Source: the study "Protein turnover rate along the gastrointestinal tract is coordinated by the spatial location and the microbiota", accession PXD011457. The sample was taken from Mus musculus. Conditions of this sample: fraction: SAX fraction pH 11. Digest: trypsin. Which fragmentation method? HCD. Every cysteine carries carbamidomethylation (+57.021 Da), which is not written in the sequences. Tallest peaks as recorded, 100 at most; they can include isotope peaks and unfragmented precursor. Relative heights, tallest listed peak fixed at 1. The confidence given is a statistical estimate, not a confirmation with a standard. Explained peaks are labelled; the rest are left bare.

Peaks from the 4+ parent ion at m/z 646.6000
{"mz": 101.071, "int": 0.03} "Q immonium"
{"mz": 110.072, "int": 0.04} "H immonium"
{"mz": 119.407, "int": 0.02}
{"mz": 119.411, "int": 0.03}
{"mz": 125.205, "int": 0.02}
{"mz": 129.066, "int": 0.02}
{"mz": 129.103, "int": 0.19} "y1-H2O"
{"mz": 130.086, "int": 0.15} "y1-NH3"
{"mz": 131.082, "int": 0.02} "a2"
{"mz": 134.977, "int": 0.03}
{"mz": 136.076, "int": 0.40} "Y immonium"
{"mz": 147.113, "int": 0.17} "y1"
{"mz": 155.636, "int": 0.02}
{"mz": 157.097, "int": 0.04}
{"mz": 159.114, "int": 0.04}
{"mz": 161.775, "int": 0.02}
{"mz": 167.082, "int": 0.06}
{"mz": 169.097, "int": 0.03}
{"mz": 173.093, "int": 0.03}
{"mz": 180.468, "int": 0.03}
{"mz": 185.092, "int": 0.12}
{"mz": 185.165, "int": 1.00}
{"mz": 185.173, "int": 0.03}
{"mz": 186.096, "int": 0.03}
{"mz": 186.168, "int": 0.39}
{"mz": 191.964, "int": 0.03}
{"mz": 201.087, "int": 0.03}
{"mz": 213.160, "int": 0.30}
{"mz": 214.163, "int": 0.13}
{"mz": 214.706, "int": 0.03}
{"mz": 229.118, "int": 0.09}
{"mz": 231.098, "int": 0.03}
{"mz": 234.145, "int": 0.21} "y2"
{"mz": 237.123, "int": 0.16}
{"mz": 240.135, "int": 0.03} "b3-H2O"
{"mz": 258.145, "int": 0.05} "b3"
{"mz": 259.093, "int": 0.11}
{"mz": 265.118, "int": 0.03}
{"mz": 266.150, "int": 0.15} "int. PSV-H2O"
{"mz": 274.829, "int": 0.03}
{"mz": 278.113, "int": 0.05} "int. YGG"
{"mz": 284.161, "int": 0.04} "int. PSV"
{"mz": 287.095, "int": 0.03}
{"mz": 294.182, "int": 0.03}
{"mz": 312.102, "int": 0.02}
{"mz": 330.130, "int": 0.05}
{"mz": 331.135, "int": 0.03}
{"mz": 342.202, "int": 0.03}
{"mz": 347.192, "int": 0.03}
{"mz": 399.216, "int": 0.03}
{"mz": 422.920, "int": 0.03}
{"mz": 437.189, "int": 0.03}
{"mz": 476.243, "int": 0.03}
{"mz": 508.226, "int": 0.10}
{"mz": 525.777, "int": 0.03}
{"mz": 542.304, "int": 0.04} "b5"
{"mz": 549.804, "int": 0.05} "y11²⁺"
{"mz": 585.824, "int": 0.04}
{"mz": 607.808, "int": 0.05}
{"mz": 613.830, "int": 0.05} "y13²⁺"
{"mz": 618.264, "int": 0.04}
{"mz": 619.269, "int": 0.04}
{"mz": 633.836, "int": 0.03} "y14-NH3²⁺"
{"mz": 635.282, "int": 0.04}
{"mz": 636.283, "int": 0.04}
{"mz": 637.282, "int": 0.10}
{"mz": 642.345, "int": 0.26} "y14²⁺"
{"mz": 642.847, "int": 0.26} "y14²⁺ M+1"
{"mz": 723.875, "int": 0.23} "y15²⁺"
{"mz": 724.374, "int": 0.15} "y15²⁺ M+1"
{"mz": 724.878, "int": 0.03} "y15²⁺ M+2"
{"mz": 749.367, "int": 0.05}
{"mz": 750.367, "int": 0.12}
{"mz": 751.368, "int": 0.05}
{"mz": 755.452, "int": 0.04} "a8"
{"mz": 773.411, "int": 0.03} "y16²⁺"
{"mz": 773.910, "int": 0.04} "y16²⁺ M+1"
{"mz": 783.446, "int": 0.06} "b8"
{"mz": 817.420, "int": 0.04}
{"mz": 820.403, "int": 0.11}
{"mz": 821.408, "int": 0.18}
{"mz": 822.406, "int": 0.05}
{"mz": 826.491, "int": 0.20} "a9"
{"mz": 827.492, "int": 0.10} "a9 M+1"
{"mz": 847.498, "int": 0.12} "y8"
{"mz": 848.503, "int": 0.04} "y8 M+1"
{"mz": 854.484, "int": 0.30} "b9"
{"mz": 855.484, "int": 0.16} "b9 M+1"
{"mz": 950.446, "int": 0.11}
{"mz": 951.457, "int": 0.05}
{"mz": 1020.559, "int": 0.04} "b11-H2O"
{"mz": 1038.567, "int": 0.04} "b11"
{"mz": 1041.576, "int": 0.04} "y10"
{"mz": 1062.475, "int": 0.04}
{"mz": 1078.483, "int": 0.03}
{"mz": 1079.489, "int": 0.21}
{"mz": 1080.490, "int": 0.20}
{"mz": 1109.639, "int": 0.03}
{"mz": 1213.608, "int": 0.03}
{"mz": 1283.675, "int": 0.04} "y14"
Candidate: GTVQRLGAAPSVYGGAGGHGTRISVSK
Reliability: very high
Not ruled out: none
Mods: none
Calculated mass: 2582.3677 Da
Precursor error: +1.2 ppm
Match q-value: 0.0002
Protein match: Keratin, type I cytoskeletal 20 (Krt20, Q9D312)
Position in protein: 31-57
Protein's organism: Mus musculus
Measured neutral mass: 2582.371 Da